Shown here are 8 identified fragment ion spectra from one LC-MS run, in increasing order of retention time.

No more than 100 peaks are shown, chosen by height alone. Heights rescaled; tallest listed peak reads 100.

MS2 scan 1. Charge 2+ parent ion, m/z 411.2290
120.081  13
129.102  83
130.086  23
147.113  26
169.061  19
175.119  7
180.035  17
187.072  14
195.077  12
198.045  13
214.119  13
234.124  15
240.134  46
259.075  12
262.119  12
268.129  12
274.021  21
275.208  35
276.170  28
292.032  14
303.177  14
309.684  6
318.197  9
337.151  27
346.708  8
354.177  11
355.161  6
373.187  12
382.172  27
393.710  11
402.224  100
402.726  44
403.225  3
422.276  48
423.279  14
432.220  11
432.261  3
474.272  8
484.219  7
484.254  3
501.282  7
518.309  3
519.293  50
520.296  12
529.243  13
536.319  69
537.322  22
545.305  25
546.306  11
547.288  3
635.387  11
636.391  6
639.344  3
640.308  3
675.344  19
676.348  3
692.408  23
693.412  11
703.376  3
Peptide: EGVNFKK
ID confidence: almost certain
Error: -1.0 ppm
Measured neutral mass: 820.443 Da
What each peak is:
| m/z | ion |
|---|---|
| 147.11 | y1 |
| 275.21 | y2 |
| 422.28 | y3 |
| 536.32 | y4 |
| 635.39 | y5 |
| 318.20 | y5²⁺ |
| 692.41 | y6 |
| 346.71 | y6²⁺ |
| 187.07 | b2 |
| 675.34 | b6 |
| 129.10 | y1-H2O |
| 130.09 | y1-NH3 |
| 518.31 | y4-H2O |
| 519.29 | y4-NH3 |
| 309.68 | y5-NH3²⁺ |
| 169.06 | b2-H2O |
| 268.13 | b3-H2O |
| 382.17 | b4-H2O |
| 529.24 | b5-H2O |
| 402.22 | precursor-H2O²⁺ |
| 214.12 | int(VN) |
| 234.12 | int(NF-CO) |
| 262.12 | int(NF) |
| 276.17 | int(FK) |
| 120.08 | imm(F) |
| 402.73 | precursor-H2O²⁺ isotope |
| 403.23 | precursor-H2O²⁺ 2nd isotope |
| 423.28 | y3 isotope |
| 520.30 | y4-NH3 isotope |
| 537.32 | y4 isotope |
| 636.39 | y5 isotope |
| 676.35 | b6 isotope |
| 693.41 | y6 isotope |

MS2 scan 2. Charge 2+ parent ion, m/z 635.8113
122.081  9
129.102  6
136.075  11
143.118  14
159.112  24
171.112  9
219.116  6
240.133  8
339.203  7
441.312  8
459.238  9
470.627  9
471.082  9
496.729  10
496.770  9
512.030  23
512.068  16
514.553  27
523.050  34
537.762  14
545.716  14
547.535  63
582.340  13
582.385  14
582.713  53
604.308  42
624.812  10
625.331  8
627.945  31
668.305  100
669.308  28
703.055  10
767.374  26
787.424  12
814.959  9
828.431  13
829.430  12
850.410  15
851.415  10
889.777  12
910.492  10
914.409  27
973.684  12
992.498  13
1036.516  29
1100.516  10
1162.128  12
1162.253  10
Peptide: AVSVM(ox)VPNYM(ox)K
ID confidence: highly likely
Error: -1.3 ppm
Measured neutral mass: 1269.608 Da
What each peak is:
| m/z | ion |
|---|---|
| 668.31 | y5 |
| 767.37 | y6 |
| 914.41 | y7 |
| 1100.52 | y9 |
| 171.11 | b2 |
| 129.10 | y1-H2O |
| 604.31 | y5-CH4SO |
| 850.41 | y7-CH4SO |
| 1036.52 | y9-CH4SO |
| 240.13 | b3-H2O |
| 339.20 | b4-H2O |
| 143.12 | a2 |
| 136.08 | imm(Y) |
| 669.31 | y5 isotope |
| 851.42 | y7-CH4SO isotope |

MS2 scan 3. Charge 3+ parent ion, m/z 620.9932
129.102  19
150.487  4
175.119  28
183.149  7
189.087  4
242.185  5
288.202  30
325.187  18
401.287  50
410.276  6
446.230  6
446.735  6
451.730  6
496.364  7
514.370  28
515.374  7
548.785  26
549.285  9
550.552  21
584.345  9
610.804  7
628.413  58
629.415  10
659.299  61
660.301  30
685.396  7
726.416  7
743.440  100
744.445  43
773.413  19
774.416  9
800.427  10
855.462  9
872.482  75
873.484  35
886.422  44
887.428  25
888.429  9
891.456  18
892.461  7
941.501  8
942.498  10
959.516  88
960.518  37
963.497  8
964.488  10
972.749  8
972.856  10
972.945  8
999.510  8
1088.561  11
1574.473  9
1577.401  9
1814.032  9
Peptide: LKATSTGNESEDNLLIR
ID confidence: almost certain
Error: -0.6 ppm
Measured neutral mass: 1859.958 Da
What each peak is:
| m/z | ion |
|---|---|
| 175.12 | y1 |
| 288.20 | y2 |
| 401.29 | y3 |
| 514.37 | y4 |
| 628.41 | y5 |
| 743.44 | y6 |
| 872.48 | y7 |
| 959.52 | y8 |
| 1088.56 | y9 |
| 242.19 | b2 |
| 773.41 | b8 |
| 451.73 | b9²⁺ |
| 726.42 | y6-NH3 |
| 855.46 | y7-NH3 |
| 941.50 | y8-H2O |
| 189.09 | int(TS) |
| 515.37 | y4 isotope |
| 629.42 | y5 isotope |
| 744.45 | y6 isotope |
| 774.42 | b8 isotope |
| 873.48 | y7 isotope |
| 960.52 | y8 isotope |

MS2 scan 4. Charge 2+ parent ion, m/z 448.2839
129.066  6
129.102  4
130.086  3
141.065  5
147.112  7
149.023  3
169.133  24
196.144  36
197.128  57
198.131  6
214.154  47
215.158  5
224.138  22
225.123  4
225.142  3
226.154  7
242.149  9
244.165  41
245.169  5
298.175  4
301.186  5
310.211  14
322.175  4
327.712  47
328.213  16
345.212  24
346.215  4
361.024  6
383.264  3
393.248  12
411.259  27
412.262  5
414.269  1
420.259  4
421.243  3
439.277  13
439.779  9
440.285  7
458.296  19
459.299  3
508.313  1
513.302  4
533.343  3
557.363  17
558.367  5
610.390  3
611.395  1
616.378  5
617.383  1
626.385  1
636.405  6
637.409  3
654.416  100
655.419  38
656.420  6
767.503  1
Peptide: QLPVITPK
ID confidence: almost certain
Error: -0.7 ppm
Measured neutral mass: 894.553 Da
What each peak is:
| m/z | ion |
|---|---|
| 147.11 | y1 |
| 244.17 | y2 |
| 345.21 | y3 |
| 458.30 | y4 |
| 557.36 | y5 |
| 654.42 | y6 |
| 327.71 | y6²⁺ |
| 767.50 | y7 |
| 242.15 | b2 |
| 129.10 | y1-H2O |
| 130.09 | y1-NH3 |
| 226.15 | y2-H2O |
| 440.29 | y4-H2O |
| 636.41 | y6-H2O |
| 224.14 | b2-H2O |
| 225.12 | b2-NH3 |
| 322.18 | b3-NH3 |
| 420.26 | b4-H2O |
| 421.24 | b4-NH3 |
| 533.34 | b5-H2O |
| 214.15 | a2 |
| 439.28 | precursor-H2O²⁺ |
| 169.13 | int(PV-CO) |
| 197.13 | int(PV) |
| 310.21 | int(LPV) |
| 411.26 | int(PVIT) |
| 508.31 | int(PVITP) |
| 198.13 | int(PV) isotope |
| 215.16 | a2 isotope |
| 225.14 | b2-H2O isotope |
| 245.17 | y2 isotope |
| 328.21 | y6²⁺ isotope |
| 346.22 | y3 isotope |
| 412.26 | int(PVIT) isotope |
| 439.78 | precursor-H2O²⁺ isotope |
| 459.30 | y4 isotope |
| 558.37 | y5 isotope |
| 637.41 | y6-H2O isotope |
| 655.42 | y6 isotope |
| 656.42 | y6 2nd isotope |

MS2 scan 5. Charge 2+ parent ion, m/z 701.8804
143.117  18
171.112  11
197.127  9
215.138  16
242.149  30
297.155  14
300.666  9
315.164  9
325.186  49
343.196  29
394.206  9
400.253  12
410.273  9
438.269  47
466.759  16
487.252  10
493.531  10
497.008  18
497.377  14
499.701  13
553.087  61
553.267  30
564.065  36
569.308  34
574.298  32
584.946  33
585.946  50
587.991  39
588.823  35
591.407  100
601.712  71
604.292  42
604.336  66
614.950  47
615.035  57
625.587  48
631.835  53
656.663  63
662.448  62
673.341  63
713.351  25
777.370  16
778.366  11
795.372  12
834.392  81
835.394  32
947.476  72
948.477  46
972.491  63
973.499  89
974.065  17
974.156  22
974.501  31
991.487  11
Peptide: GAITIIGGGDSATAAK
ID confidence: highly likely
Error: -0.1 ppm
Measured neutral mass: 1401.746 Da
What each peak is:
| m/z | ion |
|---|---|
| 777.37 | y9 |
| 834.39 | y10 |
| 947.48 | y11 |
| 242.15 | b3 |
| 343.20 | b4 |
| 325.19 | b4-H2O |
| 438.27 | b5-H2O |
| 835.39 | y10 isotope |
| 948.48 | y11 isotope |

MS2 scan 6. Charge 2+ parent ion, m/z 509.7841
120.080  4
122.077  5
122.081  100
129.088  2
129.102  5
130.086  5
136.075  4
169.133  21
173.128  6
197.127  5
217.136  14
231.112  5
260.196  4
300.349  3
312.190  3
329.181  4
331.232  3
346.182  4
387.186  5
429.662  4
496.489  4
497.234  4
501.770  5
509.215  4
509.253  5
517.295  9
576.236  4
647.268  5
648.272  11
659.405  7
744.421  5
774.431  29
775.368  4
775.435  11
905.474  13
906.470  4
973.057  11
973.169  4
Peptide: LMDASAVALK
ID confidence: almost certain
Error: +0.8 ppm
Measured neutral mass: 1017.554 Da
What each peak is:
| m/z | ion |
|---|---|
| 260.20 | y2 |
| 331.23 | y3 |
| 659.41 | y7 |
| 774.43 | y8 |
| 905.47 | y9 |
| 129.10 | y1-H2O |
| 130.09 | y1-NH3 |
| 217.14 | a2 |
| 329.18 | int(ASAV) |
| 775.44 | y8 isotope |
| 906.47 | y9 isotope |

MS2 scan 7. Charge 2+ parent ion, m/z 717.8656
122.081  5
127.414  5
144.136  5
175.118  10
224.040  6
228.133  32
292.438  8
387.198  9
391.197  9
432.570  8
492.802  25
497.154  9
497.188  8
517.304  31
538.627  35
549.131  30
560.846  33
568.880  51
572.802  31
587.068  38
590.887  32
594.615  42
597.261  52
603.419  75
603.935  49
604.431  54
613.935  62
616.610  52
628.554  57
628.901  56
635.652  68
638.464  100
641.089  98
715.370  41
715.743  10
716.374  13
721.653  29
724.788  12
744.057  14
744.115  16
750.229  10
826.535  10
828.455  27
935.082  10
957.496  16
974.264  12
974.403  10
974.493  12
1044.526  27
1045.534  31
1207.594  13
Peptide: INYSEISIQPDR
ID confidence: highly likely
Error: +1.1 ppm
Measured neutral mass: 1433.717 Da
What each peak is:
| m/z | ion |
|---|---|
| 175.12 | y1 |
| 387.20 | y3 |
| 715.37 | y6 |
| 828.46 | y7 |
| 957.50 | y8 |
| 1044.53 | y9 |
| 1207.59 | y10 |
| 228.13 | b2 |
| 391.20 | b3 |
| 716.37 | y6 isotope |
| 1045.53 | y9 isotope |

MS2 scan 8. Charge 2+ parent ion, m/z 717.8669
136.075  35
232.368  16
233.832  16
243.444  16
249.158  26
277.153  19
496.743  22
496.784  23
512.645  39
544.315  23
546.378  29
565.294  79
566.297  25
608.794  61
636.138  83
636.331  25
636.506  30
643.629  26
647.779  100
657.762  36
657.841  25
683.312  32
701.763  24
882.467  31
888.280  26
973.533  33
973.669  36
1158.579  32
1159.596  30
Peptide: YIEFFVAPYASK
ID confidence: highly likely
Error: -2.7 ppm
Measured neutral mass: 1433.719 Da
What each peak is:
| m/z | ion |
|---|---|
| 565.29 | y5 |
| 636.33 | y6 |
| 882.47 | y8 |
| 1158.58 | y10 |
| 277.15 | b2 |
| 249.16 | a2 |
| 136.08 | imm(Y) |
| 566.30 | y5 isotope |

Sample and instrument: Biological source: Spironucleus salmonicida. Recorded for this sample: extract: native anti-HA co-immunoprecipitation eluate. Proteins were subjected to digestion with trypsin. These spectra were measured on Orbitrap Fusion Lumos.